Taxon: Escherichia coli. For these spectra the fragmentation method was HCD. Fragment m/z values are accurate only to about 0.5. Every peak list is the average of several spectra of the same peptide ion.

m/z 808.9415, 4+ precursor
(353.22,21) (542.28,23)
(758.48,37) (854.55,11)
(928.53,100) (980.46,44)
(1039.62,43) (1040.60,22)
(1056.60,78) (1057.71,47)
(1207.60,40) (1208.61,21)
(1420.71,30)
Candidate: LQHYYQFQVVIKPSPDNIQEL[+6.0201]YLGSL[+6.0201]K [low]
Fragment matches: 353.22 -> y3, 542.28 -> b4, 980.46 -> b7, 1207.60 -> b9, 1208.61 -> b9 iso1